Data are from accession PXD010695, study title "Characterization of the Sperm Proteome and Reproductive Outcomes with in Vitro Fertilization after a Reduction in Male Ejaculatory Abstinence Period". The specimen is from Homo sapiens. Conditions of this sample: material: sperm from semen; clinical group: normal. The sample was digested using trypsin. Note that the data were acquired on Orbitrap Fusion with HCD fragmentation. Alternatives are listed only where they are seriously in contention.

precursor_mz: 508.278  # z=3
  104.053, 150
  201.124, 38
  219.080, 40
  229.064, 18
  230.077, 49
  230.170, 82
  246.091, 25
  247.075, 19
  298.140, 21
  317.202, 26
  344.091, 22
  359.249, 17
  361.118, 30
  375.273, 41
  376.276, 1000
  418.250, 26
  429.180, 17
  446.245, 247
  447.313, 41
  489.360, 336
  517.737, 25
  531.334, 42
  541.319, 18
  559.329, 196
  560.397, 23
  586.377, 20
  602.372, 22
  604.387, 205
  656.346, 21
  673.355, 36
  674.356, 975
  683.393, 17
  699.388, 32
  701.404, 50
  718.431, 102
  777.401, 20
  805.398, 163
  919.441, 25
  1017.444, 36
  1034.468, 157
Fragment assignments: y1 +K[TMT6plex] (376.276), y2 +I (489.360), y3 +D (604.387), y4 +N (718.431), b1 +[TMT6plex]-S (317.202), b2 +E (446.245), b3 +I (559.329), b4 +D (674.356), b5 +M (805.398), b6 +N (919.441), b7 +D (1034.468), y1-NH3 (359.249), y3-H2O (586.377), y4-NH3 (701.404), b3-H2O (541.319), b4-H2O (656.346), b7-NH3 (1017.444), a2 (418.250), a3 (531.334), a5 (777.401), internal-DM-CO (219.080), internal-ND (230.077), internal-MN (246.091), internal-DM (247.075), internal-DMN (361.118), immonium M (104.053), cleaved tag (230.170)
Putative IDs:
- [TMT6plex]-SEIDMNDIK[TMT6plex] (confidence 0.99)
PTMs: a TMT 6/10/11-plex tag on the N-terminus and a TMT 6/10/11-plex tag on K9 | Elemental formula: C59[13C]8H113N13[15N]2O22S | Monoisotopic mass: 1521.8114 Da | Cleavages seen: 8 of 8 | Species: Homo sapiens | Precursor neutral mass: 1521.812 Da | Residues the ladder does not order: none